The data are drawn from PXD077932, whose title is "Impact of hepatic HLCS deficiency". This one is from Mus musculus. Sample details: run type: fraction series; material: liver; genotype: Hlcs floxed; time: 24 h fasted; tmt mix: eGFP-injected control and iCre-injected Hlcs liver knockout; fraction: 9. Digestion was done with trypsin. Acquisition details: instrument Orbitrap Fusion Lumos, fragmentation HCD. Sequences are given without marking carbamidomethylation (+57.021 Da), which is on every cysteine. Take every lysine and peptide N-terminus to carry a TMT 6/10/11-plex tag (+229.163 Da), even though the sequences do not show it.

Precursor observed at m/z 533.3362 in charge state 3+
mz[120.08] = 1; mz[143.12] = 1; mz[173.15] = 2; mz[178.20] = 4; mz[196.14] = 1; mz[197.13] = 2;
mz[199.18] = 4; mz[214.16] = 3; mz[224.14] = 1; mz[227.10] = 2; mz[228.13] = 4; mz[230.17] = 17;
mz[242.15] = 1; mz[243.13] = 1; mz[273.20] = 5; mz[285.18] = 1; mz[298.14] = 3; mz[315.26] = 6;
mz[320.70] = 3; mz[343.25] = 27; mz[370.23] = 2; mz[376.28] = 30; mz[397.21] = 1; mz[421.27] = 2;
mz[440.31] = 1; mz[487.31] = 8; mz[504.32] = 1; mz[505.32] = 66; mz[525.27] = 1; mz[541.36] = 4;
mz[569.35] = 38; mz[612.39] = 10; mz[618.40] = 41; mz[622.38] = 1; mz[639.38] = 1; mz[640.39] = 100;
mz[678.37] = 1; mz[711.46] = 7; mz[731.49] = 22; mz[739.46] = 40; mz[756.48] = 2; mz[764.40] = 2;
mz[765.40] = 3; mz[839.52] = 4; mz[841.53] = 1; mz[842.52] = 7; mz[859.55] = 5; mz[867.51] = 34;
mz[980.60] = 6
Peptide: LPEAVQLIEK, 0.99
Precursor error: +0.7 ppm
Intensity explained: 92%
Protein: Gamma-soluble NSF attachment protein (Napg, Q9CWZ7)
Protein positions: 91-100
Species: Mus musculus
Peak labels: 214.16 QL-CO internal, 227.10 PE internal, 228.13 VQ internal, 230.17 cleaved tag, 242.15 QL internal, 243.13 IE internal, 298.14 PEA internal, 315.26 a1, 343.25 b1, 376.28 y1, 397.21 PEAV internal, 421.27 y5-H2O++, 440.31 b2, 487.31 y2-H2O, 505.32 y2, 525.27 PEAVQ internal, 541.36 a3, 569.35 b3, 612.39 a4, 618.40 y3, 622.38 b4-H2O, 640.39 b4, 711.46 a5, 731.49 y4, 739.46 b5, 839.52 a6, 841.53 y5-H2O, 842.52 y5-NH3, 859.55 y5, 867.51 b6, 980.60 b7